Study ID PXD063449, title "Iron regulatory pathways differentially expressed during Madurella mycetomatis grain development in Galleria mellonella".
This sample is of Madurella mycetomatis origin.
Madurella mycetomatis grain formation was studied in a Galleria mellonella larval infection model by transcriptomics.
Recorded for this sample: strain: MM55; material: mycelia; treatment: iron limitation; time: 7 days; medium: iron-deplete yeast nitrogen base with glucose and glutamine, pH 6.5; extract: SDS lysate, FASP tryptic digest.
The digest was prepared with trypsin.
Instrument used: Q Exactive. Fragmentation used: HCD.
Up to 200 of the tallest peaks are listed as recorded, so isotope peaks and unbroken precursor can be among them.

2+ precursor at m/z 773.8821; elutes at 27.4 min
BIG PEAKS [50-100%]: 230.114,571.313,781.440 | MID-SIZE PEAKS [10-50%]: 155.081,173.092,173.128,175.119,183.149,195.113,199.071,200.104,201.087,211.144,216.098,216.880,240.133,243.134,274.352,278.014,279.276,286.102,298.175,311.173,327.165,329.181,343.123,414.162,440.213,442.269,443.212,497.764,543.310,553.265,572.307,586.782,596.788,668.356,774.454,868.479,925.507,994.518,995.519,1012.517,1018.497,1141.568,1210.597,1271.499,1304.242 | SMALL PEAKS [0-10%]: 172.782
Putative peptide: KAEIEPLSGSESAGAT
Reliability: almost certain, 99%
Mods: none; Share of listed intensity explained: 65%; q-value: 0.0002; Species: Madurella mycetomatis; Cleavage: one end was not made by the enzyme
Peak identities: 329.181 [b3], 442.269 [b4], 571.313 [b5], 668.356 [b6], 781.440 [b7], 868.479 [b8], 925.507 [b9], 1012.517 [b10], 1141.568 [b11], 173.092 [y2-H2O], 230.114 [y3-H2O], 311.173 [b3-H2O], 994.518 [b10-H2O], 497.764 [b10-H2O^2], 1210.597 [b12-H2O], 543.310 [a5], 183.149 [PL-CO internal], 200.104 [AGA internal], 201.087 [AE internal], 211.144 [PL internal], 216.098 [SAG internal], 243.134 [EI internal], 298.175 [PLS internal], 443.212 [AEIE internal], 995.519 [b10-H2O M+1]